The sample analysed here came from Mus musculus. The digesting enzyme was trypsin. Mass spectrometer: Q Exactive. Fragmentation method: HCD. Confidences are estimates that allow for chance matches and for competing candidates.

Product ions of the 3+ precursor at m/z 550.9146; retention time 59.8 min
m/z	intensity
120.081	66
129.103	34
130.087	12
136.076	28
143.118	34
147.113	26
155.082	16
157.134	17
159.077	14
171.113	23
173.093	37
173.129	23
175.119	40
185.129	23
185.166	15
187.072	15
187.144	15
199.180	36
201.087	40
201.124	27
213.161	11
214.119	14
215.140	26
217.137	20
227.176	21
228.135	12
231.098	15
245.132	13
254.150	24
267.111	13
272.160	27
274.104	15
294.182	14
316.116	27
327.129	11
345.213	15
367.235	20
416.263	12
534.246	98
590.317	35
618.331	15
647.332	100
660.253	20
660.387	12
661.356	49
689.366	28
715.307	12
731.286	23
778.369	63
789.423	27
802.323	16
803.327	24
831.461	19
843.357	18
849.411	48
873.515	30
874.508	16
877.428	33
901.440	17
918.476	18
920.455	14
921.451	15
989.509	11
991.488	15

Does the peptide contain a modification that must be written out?
Negative.

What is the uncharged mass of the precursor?
1649.722 Da = 3 × (m/z − 1.00728).

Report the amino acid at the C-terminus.
R, arginine.

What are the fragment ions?
175.119 (y1 +R), 534.246 (y4 +NNM), 647.332 (y5 +L), 778.369 (y6 +M), 849.411 (y7 +A), 920.455 (y8 +A), 991.488 (y9 +A), 201.087 (b2 +AE), 316.116 (b3 +D), 660.253 (b7), 731.286 (b8 +A), 802.323 (b9 +A), 173.093 (a2), 214.119 (AAA internal), 274.104 (DAS internal), 921.451 (y8 isotope)

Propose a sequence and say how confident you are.
- AEDASGEAAAMLNNMR - 0.99

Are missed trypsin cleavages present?
Count: 0.

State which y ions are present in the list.
y1, y4, y5, y6, y7, y8 and y9.

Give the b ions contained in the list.
b2, b3, b7, b8 and b9.

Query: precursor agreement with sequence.
Computed m/z 550.9119, giving +5.0 ppm error.